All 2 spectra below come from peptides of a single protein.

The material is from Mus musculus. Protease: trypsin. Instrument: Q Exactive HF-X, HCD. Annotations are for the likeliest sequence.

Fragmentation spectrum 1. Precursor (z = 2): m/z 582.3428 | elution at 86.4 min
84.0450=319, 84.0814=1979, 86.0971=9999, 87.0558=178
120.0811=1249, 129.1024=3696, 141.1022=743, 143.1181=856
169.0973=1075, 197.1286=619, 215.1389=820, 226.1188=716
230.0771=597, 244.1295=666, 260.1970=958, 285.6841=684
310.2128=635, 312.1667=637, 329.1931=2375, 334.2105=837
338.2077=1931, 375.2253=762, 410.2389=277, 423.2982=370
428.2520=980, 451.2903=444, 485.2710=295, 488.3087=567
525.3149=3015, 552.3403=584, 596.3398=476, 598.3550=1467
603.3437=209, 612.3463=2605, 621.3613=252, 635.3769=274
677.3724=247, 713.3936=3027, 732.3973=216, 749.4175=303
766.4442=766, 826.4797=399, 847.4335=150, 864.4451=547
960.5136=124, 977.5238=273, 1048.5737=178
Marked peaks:
ion	m/z
y(3)	329.1931
y(5)	525.3149
y(6)	612.3463
y(7)	713.3936
y(8)	826.4797
b(3)	338.2077
b(4)	451.2903
b(5)	552.3403
y(3)-NH3	312.1667
b(6)-H2O	621.3613
a(1)	84.0450
a(2)	197.1286
a(3)	310.2128
a(4)	423.2982
internal LT	215.1389
imm. L/I	86.0971
Potential peptides:
1) (-17.03)-QLLLTSPVPGR (near certain)
Likely co-fragmented peptide: GLKEGIPALDNFLDKL (3+, m/z 581.66): y(2) 260.1970, y(3) 375.2253, b(4) 428.2520, b(5) 485.2710, y(4) 488.3087, b(6) 598.3550, y(5) 635.3769, y(6) 749.4175, b(8) 766.4442, y(7) 864.4451, y(8) 977.5238, y(9) 1048.5737

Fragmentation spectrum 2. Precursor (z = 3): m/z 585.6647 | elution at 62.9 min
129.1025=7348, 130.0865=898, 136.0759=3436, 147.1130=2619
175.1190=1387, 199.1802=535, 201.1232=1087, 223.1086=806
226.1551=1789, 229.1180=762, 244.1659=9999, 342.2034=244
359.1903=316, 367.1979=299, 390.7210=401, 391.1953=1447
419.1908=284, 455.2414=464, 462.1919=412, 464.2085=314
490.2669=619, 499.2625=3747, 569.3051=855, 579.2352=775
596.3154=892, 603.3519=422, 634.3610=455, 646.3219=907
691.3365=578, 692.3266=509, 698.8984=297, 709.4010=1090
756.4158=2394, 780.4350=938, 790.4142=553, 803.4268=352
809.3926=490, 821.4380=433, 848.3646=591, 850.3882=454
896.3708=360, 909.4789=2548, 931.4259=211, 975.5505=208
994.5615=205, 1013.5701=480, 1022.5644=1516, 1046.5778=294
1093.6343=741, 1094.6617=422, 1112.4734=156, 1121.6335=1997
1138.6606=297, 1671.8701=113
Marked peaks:
ion	m/z
y(1)	147.1130
y(2)	244.1659
y(3)	359.1903
y(5)	634.3610
y(8)	975.5505
y(9)	1046.5778
b(4)	499.2625
b(5)	596.3154
b(6)	709.4010
b(7)	780.4350
b(7)²⁺	390.7210
b(8)	909.4789
b(8)²⁺	455.2414
b(9)	1022.5644
b(10)	1121.6335
b(12)²⁺	698.8984
b(13)²⁺	756.4158
y(1)-H2O	129.1025
y(1)-NH3	130.0865
y(2)-H2O	226.1551
a(9)	994.5615
a(10)	1093.6343
internal ELV	342.2034
internal KFD	391.1953
internal VKFD	490.2669
Potential peptides:
1) RVQDPLAELVKFDPK (near certain)

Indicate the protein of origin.
S1 RNA-binding domain-containing protein 1 (Srbd1, Q497V5).

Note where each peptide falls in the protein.
QLLLTSPVPGR (522-532), RVQDPLAELVKFDPK (656-670).

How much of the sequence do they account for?
Residue count: 26 covered of 982 total (3%).